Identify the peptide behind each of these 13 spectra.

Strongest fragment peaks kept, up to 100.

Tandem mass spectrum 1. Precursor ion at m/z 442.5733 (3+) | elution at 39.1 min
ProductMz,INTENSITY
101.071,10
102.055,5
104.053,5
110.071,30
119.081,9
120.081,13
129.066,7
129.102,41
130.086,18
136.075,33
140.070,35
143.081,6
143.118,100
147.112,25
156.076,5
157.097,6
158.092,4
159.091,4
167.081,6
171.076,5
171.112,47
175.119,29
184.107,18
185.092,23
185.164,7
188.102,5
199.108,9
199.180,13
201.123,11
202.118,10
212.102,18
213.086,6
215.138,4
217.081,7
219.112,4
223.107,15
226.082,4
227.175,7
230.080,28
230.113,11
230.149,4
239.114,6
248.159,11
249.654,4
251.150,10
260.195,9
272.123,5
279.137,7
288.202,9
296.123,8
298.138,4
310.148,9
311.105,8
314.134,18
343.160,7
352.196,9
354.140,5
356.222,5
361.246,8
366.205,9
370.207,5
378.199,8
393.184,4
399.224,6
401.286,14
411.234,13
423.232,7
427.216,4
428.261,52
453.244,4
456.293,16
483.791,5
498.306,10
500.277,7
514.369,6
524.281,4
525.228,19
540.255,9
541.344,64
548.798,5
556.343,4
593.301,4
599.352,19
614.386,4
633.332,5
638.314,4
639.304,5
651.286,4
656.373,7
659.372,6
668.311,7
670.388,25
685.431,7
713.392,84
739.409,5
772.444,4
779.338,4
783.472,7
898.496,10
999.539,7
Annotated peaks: a1 = 101.071, immonium H = 110.071, y1-18 = 129.102, y1-17 = 130.086, y1 = 147.112, a2 = 202.118, b2-18 = 212.102, b2-17 = 213.086, b2 = 230.113, y2-18 = 230.149, y2 = 248.159, y4^2 = 249.654, internal PTD-18 = 296.123, internal ATH = 310.148, internal PTD = 314.134, internal THL = 352.196, y3 = 361.246, y10^3 = 366.205, internal IATH = 423.232, internal PTDI = 427.216, internal THLT = 453.244, y4 = 498.306, y9^2 = 500.277, b5-18 = 525.228, y10^2 = 548.798, y5 = 599.352, b6-18 = 638.314, b6-17 = 639.304, y6 = 670.388, y7 = 783.472, y8 = 898.496, y9 = 999.539
Sequences that fit: {"QTPTDIATHLTK": 0.99}
PTMs: none
Formula: C57H96N16O20
Calculated monoisotopic mass: 1324.6987 Da
Measured neutral mass: 1324.698 Da

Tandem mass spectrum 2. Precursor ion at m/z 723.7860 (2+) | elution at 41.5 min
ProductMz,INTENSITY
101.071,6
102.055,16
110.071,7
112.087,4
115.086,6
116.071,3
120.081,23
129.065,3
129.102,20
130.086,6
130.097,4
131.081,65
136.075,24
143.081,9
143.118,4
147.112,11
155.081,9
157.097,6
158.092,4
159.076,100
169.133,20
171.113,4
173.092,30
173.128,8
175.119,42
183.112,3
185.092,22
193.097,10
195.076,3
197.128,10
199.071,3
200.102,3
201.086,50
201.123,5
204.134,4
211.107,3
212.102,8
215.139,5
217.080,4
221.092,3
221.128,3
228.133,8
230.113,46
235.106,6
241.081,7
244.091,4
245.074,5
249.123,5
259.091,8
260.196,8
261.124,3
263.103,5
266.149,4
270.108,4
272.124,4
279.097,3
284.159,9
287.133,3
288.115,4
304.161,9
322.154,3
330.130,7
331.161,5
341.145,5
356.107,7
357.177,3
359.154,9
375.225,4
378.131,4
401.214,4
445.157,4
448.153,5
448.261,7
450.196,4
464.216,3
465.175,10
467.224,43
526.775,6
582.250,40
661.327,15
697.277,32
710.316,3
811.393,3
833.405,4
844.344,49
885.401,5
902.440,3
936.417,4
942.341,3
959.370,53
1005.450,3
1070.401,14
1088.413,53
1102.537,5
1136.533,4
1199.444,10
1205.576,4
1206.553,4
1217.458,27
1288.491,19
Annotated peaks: immonium E = 102.055, immonium R-17 = 112.087, internal AA-28 = 115.086, immonium F = 120.081, a2 = 131.081, immonium Y = 136.075, internal AA = 143.081, y1-17 = 158.092, b2 = 159.076, internal AE-28 = 173.092, y1 = 175.119, internal AE = 201.086, b3-18 = 212.102, internal ED-28 = 217.080, b3 = 230.113, internal DF-28 = 235.106, internal EE-18 = 241.081, internal ED = 245.074, internal EE = 259.091, internal DF = 263.103, internal AAE = 272.124, internal DY = 279.097, y2-17 = 287.133, y2 = 304.161, internal AEE = 330.130, a4 = 331.161, b4-18 = 341.145, b4 = 359.154, internal DFD = 378.131, internal AEED = 445.157, y3-17 = 450.196, y3 = 467.224, y4 = 582.250, y5 = 697.277, y6 = 844.344, y7-17 = 942.341, y7 = 959.370, y8-18 = 1070.401, y8 = 1088.413, y9-18 = 1199.444, y9 = 1217.458, y10 = 1288.491
Sequences that fit: {"SAAEEDFDDYER": 0.99}
PTMs: none
Formula: C60H83N15O27
Calculated monoisotopic mass: 1445.5583 Da
Protein match: Secretory 16, isoform I (Sec16, X2JEM2)
Measured neutral mass: 1445.557 Da

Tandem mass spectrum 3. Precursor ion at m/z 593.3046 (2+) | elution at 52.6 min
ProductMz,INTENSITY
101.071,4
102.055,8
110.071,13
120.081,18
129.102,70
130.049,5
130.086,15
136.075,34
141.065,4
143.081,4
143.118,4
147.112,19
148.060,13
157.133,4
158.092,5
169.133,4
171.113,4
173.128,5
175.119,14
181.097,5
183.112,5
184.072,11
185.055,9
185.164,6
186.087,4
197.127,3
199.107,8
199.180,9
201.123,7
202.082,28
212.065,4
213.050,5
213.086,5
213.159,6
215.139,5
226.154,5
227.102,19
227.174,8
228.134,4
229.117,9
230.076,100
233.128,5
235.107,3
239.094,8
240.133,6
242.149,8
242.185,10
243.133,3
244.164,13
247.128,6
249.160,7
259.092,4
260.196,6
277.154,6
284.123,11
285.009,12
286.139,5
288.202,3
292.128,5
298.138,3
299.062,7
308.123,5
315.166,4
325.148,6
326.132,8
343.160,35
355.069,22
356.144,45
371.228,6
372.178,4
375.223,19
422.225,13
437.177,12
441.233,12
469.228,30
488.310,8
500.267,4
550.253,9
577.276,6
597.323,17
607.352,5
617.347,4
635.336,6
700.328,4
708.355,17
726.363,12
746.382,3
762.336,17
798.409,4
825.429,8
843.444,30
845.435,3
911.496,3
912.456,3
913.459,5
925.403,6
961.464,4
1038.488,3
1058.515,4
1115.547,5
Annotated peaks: immonium E = 102.055, a2 = 202.082, b2-18 = 212.065, b2-17 = 213.050, y2-18 = 229.117, b2 = 230.076, y2 = 247.128, a3 = 315.166, b3-18 = 325.148, b3-17 = 326.132, b3 = 343.160, internal PEE = 356.144, internal ELK = 371.228, internal EEL = 372.178, y3 = 375.223, y7^2 = 422.225, internal IPEE = 469.228, y4 = 488.310, internal EELK = 500.267, internal PEELK = 597.323, y5 = 617.347, internal PEELKE = 726.363, y7-18 = 825.429, y7 = 843.444
Sequences that fit: {"NDIPEELKEV": 0.99}
PTMs: none
Formula: C51H84N12O20
Calculated monoisotopic mass: 1184.5925 Da
Measured neutral mass: 1184.595 Da

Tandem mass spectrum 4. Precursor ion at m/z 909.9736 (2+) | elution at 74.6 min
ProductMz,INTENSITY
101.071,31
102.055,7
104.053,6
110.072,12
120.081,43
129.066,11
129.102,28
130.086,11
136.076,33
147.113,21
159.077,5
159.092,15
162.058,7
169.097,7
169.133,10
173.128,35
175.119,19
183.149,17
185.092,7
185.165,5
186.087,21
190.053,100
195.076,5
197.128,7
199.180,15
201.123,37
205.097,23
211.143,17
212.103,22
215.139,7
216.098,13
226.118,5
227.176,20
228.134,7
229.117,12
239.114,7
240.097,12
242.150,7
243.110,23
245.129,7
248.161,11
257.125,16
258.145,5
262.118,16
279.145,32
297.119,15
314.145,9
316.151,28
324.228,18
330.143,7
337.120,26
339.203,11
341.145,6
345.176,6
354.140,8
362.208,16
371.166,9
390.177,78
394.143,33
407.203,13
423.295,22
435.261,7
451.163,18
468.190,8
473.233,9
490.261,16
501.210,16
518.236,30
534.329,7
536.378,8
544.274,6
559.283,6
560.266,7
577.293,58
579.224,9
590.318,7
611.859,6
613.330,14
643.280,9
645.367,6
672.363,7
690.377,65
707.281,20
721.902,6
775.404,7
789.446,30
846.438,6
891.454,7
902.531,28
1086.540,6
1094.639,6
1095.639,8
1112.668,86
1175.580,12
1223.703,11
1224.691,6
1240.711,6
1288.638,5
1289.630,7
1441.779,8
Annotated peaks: immonium Q = 101.071, immonium M = 104.053, immonium F = 120.081, y1-18 = 129.102, y1-17 = 130.086, y1 = 147.113, a1 = 162.058, internal LS-28 = 173.128, internal PI-28 = 183.149, internal GQ = 186.087, b1 = 190.053, internal IL-28 = 199.180, internal LS = 201.123, internal FG = 205.097, internal PI = 211.143, internal SQ = 216.098, internal QP = 226.118, internal IL = 227.176, internal QN = 243.110, y2 = 248.161, internal QQ = 257.125, internal FGG = 262.118, internal GQQ = 314.145, internal PIL = 324.228, b3-64 = 330.143, b2 = 337.120, internal QPI = 339.203, y3-17 = 345.176, internal GGQQ = 371.166, internal FGGQ = 390.177, b3 = 394.143, internal PILV = 423.295, b4 = 451.163, y4-17 = 473.233, y4 = 490.261, internal PILVL = 536.378, y5-18 = 559.283, y5-17 = 560.266, y5 = 577.293, b5 = 579.224, y11-18^2 = 611.859, b6-64 = 643.280, y6-18 = 672.363, y6 = 690.377, b6 = 707.281, y7 = 789.446, y8 = 902.531, y10-17 = 1095.639, y10 = 1112.668, y11-17 = 1223.703
Sequences that fit: {"[Acetyl]-M[Oxidation]FGGQQPILVLSQNTK": 0.99}
PTMs: acetylation on the N-terminus and oxidation on M1
Formula: C80H131N21O25S
Calculated monoisotopic mass: 1817.9346 Da
Protein match: T-complex protein 1 subunit gamma (CCT3, P48605)
Measured neutral mass: 1817.933 Da

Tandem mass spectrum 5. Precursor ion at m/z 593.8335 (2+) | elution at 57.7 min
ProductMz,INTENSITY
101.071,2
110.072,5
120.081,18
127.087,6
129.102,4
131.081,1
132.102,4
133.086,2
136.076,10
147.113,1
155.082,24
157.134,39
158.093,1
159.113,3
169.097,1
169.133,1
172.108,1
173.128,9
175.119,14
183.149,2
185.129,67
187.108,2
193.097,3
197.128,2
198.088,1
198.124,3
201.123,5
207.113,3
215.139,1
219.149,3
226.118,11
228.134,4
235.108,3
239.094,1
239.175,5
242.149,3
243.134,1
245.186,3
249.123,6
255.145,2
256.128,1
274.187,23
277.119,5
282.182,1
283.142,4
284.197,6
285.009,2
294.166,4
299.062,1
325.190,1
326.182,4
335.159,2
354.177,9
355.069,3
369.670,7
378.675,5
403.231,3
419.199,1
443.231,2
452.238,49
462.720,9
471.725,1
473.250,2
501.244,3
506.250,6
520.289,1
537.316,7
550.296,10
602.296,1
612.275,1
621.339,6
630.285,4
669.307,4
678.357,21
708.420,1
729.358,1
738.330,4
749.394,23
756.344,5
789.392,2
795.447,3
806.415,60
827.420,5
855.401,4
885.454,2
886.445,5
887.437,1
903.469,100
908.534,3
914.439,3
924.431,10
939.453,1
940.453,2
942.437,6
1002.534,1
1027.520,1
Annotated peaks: immonium F = 120.081, internal PG-28 = 127.087, internal PG = 155.082, a2 = 157.134, y1-17 = 158.093, internal VP-28 = 169.133, y1 = 175.119, b2 = 185.129, internal VP = 197.128, internal PGA = 226.118, internal FE-28 = 249.123, y2 = 274.187, internal FE = 277.119, internal PGAG = 283.142, b3 = 284.197, internal VPGA = 325.190, internal PGAGA = 354.177, y3 = 403.231, y9-18^2 = 443.231, y9^2 = 452.238, internal PGAGAF = 501.244, y4 = 550.296, y5 = 621.339, y6 = 678.357, y7 = 749.394, y8-17 = 789.392, y8 = 806.415, y9-18 = 885.454, y9-17 = 886.445, y9 = 903.469, y10 = 1002.534
Sequences that fit: {"ALVPGAGAFEVR": 0.99}
PTMs: none
Formula: C54H87N15O15
Calculated monoisotopic mass: 1185.6506 Da
Protein match: Chaperonin containing TCP1 subunit 6 (CCT6, Q9VXQ5)
Measured neutral mass: 1185.652 Da

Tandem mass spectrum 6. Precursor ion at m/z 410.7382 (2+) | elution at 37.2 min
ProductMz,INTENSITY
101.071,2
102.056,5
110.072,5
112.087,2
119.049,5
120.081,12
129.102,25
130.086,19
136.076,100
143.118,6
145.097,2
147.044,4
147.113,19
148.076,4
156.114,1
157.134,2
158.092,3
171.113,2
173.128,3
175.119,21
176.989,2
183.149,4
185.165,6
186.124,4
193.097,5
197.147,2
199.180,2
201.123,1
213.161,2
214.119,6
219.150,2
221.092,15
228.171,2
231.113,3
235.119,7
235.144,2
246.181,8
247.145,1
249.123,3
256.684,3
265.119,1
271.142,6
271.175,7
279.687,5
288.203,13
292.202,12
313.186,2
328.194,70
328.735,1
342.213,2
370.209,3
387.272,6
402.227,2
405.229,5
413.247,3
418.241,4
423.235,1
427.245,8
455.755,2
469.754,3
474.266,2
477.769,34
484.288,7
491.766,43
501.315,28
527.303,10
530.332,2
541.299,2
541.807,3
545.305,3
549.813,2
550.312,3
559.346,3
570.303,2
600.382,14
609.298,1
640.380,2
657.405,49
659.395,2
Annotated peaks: immonium R-17 = 112.087, immonium Y = 136.076, y1-17 = 158.092, y1 = 175.119, a2 = 193.097, b2 = 221.092, internal GVN = 271.142, y2-17 = 271.175, y2 = 288.203, internal VNV = 313.186, internal GVNV = 370.209, y3 = 387.272, precursor-17^2 = 402.227, y4-17 = 484.288, y4 = 501.315, y5 = 600.382, y6-17 = 640.380, y6 = 657.405
Sequences that fit: {"YGVNVIR": 0.99}
PTMs: none
Formula: C37H61N11O10
Calculated monoisotopic mass: 819.4603 Da
Measured neutral mass: 819.462 Da

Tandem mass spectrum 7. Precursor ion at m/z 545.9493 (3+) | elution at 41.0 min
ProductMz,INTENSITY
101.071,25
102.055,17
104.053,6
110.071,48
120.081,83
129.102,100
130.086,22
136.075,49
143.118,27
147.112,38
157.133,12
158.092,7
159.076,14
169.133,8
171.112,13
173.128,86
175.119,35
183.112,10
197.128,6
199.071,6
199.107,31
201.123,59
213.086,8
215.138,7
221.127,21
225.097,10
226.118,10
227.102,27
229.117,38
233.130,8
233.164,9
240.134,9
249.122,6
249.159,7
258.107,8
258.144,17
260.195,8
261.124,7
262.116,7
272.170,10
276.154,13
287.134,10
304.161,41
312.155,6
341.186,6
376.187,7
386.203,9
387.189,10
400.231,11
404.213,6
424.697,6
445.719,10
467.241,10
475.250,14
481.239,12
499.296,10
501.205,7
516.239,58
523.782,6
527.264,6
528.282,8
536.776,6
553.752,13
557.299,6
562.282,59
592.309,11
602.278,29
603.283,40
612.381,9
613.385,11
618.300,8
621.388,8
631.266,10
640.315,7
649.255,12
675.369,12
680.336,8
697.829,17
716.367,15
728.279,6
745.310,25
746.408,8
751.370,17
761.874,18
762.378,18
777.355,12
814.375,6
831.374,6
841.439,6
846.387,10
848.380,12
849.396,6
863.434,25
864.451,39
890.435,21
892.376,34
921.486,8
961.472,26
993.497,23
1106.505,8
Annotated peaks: immonium Q = 101.071, immonium E = 102.055, immonium F = 120.081, y1-18 = 129.102, y1-17 = 130.086, y1 = 147.112, y2-18 = 258.144, y2 = 276.154, internal SAQ = 287.134, y3-18 = 386.203, y3-17 = 387.189, internal KDR = 400.231, y3 = 404.213, b7^2 = 445.719, y4 = 475.250, b8^2 = 481.239, y10-17^2 = 553.752, y5 = 562.282, y11^2 = 640.315, y6 = 675.369, y12^2 = 697.829, y7 = 746.408, y13^2 = 761.874, y13^2 iso1 = 762.378, b7 = 890.435, b8 = 961.472, y10-17 = 1106.505
Sequences that fit: {"IKDRDFDAISAQEK": 0.99}
PTMs: none
Formula: C70H114N20O25
Calculated monoisotopic mass: 1634.8264 Da
Protein match: Serine/threonine-protein kinase RIO1 (RIOK1, Q9VTL5)
Measured neutral mass: 1634.826 Da

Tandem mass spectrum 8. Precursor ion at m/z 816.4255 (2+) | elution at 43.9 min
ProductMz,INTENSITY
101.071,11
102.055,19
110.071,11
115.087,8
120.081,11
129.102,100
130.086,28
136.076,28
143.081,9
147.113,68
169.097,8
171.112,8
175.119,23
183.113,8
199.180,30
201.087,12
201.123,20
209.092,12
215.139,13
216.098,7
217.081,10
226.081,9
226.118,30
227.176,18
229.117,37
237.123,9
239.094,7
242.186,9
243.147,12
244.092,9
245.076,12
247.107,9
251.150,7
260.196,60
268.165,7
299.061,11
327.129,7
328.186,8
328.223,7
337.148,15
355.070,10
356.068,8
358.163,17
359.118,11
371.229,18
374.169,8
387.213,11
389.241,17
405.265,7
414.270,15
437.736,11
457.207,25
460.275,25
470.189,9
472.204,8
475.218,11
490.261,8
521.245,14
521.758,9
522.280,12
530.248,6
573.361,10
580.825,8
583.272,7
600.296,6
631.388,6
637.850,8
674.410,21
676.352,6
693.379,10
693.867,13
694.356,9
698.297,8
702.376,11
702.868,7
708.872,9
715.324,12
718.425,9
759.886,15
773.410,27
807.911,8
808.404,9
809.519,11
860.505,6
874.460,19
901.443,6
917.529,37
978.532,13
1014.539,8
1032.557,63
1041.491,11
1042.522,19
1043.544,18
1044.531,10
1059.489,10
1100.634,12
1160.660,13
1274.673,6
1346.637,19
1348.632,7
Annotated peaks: immonium E = 102.055, y1-18 = 129.102, y1-17 = 130.086, y1 = 147.113, internal AE = 201.087, a2 = 201.123, internal TL = 215.139, internal EN-28 = 216.098, internal DE-28 = 217.081, internal EN-18 = 226.081, b2 = 229.117, y2-18 = 242.186, internal EN = 244.092, internal DE = 245.076, y2 = 260.196, b3 = 358.163, internal DEN = 359.118, y3-18 = 371.229, y3 = 389.241, y4 = 460.275, b4 = 472.204, b10-18^2 = 521.245, b10^2 = 530.248, y5 = 573.361, y11^2 = 580.825, b5-17 = 583.272, b5 = 600.296, y12^2 = 637.850, y6 = 674.410, y13-17^2 = 693.867, b6-17 = 698.297, y13^2 = 702.376, b6 = 715.324, y14^2 = 759.886, precursor-17^2 = 807.911, y8 = 860.505, y9 = 917.529, y10-18 = 1014.539, y10 = 1032.557, b10-18 = 1041.491, b10 = 1059.489, y11 = 1160.660, y12 = 1274.673
Sequences that fit: {"IDENKDGSVTLAELK": 0.99}
PTMs: none
Formula: C69H118N18O27
Calculated monoisotopic mass: 1630.8414 Da
Protein match: Reticulocalbin-3 (scf, Q9W0H8)
Measured neutral mass: 1630.836 Da

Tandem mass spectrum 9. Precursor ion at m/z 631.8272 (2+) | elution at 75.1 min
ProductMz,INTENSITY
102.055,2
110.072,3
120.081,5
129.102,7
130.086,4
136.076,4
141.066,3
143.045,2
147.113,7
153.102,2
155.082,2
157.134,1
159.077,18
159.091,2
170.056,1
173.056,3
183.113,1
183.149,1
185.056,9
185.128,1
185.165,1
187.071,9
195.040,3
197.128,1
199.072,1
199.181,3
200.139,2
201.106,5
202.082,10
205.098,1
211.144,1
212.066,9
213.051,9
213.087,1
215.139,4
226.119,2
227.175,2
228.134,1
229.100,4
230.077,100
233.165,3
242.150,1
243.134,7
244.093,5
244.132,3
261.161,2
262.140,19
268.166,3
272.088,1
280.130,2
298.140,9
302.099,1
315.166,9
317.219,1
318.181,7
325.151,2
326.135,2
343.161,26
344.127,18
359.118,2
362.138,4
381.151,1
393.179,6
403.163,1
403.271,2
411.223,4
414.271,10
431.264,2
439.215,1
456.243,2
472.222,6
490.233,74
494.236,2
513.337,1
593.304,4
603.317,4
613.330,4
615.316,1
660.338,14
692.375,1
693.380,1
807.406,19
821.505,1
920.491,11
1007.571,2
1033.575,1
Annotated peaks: immonium F = 120.081, y1-18 = 129.102, y1-17 = 130.086, y1 = 147.113, internal LP-28 = 183.149, internal IL-28 = 199.181, internal NI-28 = 200.139, internal PM-28 = 201.106, a2 = 202.082, internal FG = 205.098, internal LP = 211.144, b2-18 = 212.066, b2-17 = 213.051, internal IL = 227.175, internal NI = 228.134, internal PM = 229.100, b2 = 230.077, internal LF-28 = 233.165, y2-18 = 244.132, internal LF = 261.161, y2 = 262.140, internal GLP = 268.166, a3 = 315.166, internal LFG = 318.181, b3-18 = 325.151, b3-17 = 326.135, b3 = 343.161, internal PMD = 344.127, y3 = 393.179, internal ILFG = 431.264, b4-17 = 439.215, b4 = 456.243, y4-18 = 472.222, y4 = 490.233, b5 = 603.317, b6 = 660.338, y7 = 807.406, y8 = 920.491, y9 = 1033.575
Sequences that fit: {"DNILFGLPMDK": 0.99}
PTMs: none
Formula: C57H91N13O17S
Calculated monoisotopic mass: 1261.6377 Da
Measured neutral mass: 1261.640 Da

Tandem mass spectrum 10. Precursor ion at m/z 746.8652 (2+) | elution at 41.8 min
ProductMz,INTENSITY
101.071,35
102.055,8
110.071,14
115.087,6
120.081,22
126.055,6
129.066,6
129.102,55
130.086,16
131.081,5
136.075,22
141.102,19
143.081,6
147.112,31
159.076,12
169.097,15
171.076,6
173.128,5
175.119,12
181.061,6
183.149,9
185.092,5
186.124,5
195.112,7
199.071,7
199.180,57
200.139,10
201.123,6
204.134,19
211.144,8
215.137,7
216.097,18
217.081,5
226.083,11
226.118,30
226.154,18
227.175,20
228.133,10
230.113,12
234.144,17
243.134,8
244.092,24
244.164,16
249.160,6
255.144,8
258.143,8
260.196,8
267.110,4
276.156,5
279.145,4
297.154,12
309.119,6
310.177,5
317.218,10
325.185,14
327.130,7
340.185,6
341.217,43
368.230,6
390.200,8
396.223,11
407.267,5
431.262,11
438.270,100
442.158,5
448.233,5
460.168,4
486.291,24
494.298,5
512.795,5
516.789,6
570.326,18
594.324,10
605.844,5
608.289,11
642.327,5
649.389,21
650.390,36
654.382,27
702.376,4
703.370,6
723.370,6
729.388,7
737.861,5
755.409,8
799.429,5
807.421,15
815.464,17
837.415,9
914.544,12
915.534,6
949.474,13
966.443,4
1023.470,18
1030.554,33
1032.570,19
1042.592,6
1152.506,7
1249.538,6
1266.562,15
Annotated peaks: immonium E = 102.055, y1-18 = 129.102, y1-17 = 130.086, immonium Y = 136.075, y1 = 147.112, y2-18 = 186.124, a2 = 199.180, y2 = 204.134, b2 = 227.175, y3 = 317.218, b3 = 341.217, y4 = 431.262, y5 = 594.324, y6 = 723.370, precursor-18^2 = 737.861, y7 = 837.415, y8 = 966.443, y9 = 1023.470, y10 = 1152.506, y11-17 = 1249.538, y11 = 1266.562
Sequences that fit: {"LINEGENEYNLGK": 0.99}
PTMs: none
Formula: C64H101N17O24
Calculated monoisotopic mass: 1491.7205 Da
Protein match: LD06441p (mRpS35, Q9VZX6)
Measured neutral mass: 1491.716 Da

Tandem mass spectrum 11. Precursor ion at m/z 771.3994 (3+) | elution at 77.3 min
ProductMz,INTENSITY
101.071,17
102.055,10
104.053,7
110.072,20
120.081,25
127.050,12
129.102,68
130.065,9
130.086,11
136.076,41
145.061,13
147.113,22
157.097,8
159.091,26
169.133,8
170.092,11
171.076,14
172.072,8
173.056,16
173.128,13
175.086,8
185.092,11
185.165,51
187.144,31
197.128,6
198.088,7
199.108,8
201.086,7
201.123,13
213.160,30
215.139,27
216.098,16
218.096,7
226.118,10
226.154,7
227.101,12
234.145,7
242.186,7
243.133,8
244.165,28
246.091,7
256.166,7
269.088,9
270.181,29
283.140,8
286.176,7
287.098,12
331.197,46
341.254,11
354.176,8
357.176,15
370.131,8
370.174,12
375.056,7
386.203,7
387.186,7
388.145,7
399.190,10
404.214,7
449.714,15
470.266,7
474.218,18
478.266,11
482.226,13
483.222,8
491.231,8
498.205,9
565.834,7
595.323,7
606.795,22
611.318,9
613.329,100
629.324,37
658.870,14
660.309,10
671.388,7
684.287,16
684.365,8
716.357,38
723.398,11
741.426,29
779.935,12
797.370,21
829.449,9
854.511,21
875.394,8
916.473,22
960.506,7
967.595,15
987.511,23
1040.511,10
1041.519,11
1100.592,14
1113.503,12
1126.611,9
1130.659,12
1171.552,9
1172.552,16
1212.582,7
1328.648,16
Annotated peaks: immonium Q = 101.071, immonium E = 102.055, immonium M = 104.053, immonium H = 110.072, y1-18 = 129.102, y1-17 = 130.086, y1 = 147.113, immonium W = 159.091, internal PQQ = 354.176, y3-18 = 386.203, y3-17 = 387.186, b6^2 = 399.190, y3 = 404.214, b7^2 = 449.714, internal PQQE = 483.222, b8-18^2 = 491.231, b10^2 = 606.795, y5-18 = 611.318, y5 = 629.324, b5 = 684.287, y6 = 716.357, b6 = 797.370, y7 = 829.449, y8 = 916.473, y9 = 987.511, y10 = 1100.592, b9 = 1113.503, b10 = 1212.582
Sequences that fit: {"HM[Oxidation]VNWITTNVLASISPQQEK": 0.90}
PTMs: oxidation on M2
Formula: C101H162N28O32S
Calculated monoisotopic mass: 2311.1631 Da
Protein match: ATP synthase subunit b, mitochondrial (ATPsynB, Q94516)
Measured neutral mass: 2311.176 Da

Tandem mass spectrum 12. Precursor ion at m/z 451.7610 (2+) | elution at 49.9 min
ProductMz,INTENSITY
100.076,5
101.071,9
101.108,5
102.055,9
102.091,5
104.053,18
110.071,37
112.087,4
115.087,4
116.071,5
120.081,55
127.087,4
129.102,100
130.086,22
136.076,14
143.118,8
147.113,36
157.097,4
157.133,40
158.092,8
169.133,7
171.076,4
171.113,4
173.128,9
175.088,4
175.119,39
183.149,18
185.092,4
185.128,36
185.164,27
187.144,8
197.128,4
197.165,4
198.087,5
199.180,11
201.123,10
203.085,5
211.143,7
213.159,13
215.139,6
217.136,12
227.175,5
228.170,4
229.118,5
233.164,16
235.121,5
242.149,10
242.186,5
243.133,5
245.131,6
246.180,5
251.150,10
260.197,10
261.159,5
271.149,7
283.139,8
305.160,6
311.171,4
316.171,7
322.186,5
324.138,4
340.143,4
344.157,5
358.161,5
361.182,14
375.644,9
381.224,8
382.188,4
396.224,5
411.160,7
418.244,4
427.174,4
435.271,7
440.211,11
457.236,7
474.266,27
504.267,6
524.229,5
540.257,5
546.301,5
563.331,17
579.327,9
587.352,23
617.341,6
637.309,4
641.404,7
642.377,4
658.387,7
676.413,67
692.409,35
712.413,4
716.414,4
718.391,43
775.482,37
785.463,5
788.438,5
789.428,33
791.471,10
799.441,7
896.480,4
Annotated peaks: immonium E = 102.055, immonium M = 104.053, immonium R-17 = 112.087, a2 = 157.133, y1-17 = 158.092, y1 = 175.119, b2 = 185.128, b3 = 316.171, y3-17 = 344.157, y3 = 361.182, y4-17 = 457.236, y4 = 474.266, y5 = 587.352, y6 = 718.391, y7 = 789.428
Sequences that fit: {"IAMLLGER": 0.99}
PTMs: none
Formula: C39H71N11O11S
Calculated monoisotopic mass: 901.5055 Da
Protein match: Connector of kinase to AP-1, isoform E (Cka, D3DML3)
Measured neutral mass: 901.507 Da

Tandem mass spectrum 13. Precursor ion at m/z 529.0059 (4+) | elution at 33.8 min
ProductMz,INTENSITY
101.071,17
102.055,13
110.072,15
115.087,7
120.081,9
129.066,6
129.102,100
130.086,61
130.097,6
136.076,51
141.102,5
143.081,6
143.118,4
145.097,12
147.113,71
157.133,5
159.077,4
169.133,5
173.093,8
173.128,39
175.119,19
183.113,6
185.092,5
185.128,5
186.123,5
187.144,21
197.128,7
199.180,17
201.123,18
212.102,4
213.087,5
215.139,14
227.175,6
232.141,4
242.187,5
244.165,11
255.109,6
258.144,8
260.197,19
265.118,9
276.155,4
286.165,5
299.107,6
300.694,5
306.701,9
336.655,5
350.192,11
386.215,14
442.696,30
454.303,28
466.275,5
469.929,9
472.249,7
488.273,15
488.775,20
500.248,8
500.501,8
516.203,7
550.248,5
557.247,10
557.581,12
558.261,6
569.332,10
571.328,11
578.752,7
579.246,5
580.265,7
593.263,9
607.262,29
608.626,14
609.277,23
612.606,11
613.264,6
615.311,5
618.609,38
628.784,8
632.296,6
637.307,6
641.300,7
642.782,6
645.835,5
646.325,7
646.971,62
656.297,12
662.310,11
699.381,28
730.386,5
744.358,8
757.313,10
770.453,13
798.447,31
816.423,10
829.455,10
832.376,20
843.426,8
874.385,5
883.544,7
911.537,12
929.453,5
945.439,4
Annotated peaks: immonium E = 102.055, y1-18 = 129.102, y1-17 = 130.086, y1 = 147.113, y2-18 = 242.187, b2-17 = 255.109, y2 = 260.197, y5^2 = 300.694, b5^2 = 336.655, b7^2 = 442.696, y20^4 = 500.248, y20^4 iso1 = 500.501, b4 = 516.203, b17^3 = 557.247, b17^3 iso1 = 557.581, b11^2 = 578.752, b12^2 = 607.262, y14^2 = 615.311, b19^3 = 618.609, b13^2 = 642.782, b20^3 = 656.297, b16^2 = 757.313, y8 = 829.455
Sequences that fit: {"DREDRPDTGGGGAGGDRPSIK": 0.99}
PTMs: none
Formula: C83H137N31O34
Calculated monoisotopic mass: 2111.9944 Da
Protein match: Fl(2)d-associated complex component (Flacc, Q9VWN4)
Measured neutral mass: 2111.994 Da

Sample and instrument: Sample species: Drosophila melanogaster. Digestion: trypsin. Note that the data were acquired on Q Exactive with HCD fragmentation.